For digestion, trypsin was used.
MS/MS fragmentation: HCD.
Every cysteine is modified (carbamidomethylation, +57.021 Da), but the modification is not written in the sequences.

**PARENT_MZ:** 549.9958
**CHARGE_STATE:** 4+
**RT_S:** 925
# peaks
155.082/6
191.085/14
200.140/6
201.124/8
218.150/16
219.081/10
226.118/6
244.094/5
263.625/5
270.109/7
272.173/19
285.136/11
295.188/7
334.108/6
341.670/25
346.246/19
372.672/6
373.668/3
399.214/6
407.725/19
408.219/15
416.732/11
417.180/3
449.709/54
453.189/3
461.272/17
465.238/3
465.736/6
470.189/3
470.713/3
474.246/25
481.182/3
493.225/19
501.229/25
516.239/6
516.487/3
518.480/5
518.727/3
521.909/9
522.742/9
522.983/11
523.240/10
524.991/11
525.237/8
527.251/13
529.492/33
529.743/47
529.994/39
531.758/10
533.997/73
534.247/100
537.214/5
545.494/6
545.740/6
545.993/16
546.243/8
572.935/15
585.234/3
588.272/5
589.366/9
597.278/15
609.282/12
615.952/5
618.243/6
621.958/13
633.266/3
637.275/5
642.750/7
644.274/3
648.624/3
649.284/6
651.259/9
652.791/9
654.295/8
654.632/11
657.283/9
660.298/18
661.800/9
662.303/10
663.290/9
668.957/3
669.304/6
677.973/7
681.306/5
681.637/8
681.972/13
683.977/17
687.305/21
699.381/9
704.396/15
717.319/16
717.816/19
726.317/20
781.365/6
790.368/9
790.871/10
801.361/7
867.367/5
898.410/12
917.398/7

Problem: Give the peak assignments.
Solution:
- 155.082: b2-CH4SO
- 191.085: a2
- 200.140: y2-H2O
- 201.124: y2-NH3
- 218.150: y2
- 219.081: b2
- 270.109: b3-CH4SO
- 295.188: y5(2+)
- 334.108: b3
- 346.246: y3
- 373.668: b6(2+)
- 407.725: y7-H2O(2+)
- 408.219: y7-NH3(2+)
- 416.732: y7(2+)
- 417.180: b4-CH4SO
- 461.272: y4
- 465.238: y8-H2O(2+)
- 465.736: y8-NH3(2+)
- 474.246: y8(2+)
- 481.182: b4
- 523.240: y9-NH3(2+)
- 527.251: y13(3+)
- 531.758: y9(2+)
- 533.997: prec-CH4SO(4+)
- 534.247: prec-CH4SO(4+) isotope
- 545.494: prec-H2O(4+)
- 545.740: prec-NH3(4+)
- 572.935: y14(3+)
- 588.272: y10-H2O(2+)
- 589.366: y5
- 597.278: y10(2+)
- 618.243: b5
- 621.958: y15(3+)
- 652.791: y11-H2O(2+)
- 660.298: y16(3+)
- 661.800: y11(2+)
- 662.303: y11(2+) isotope
- 683.977: y17(3+)
- 704.396: y6
- 717.319: y12-H2O(2+)
- 717.816: y12-NH3(2+)
- 726.317: y12(2+)
- 781.365: y13-H2O(2+)
- 790.368: y13(2+)
- 790.871: y13(2+) isotope

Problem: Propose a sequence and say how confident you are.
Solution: M[Oxidation]ADFHKEEMDDQDKDKAK
Chance of being right: 99%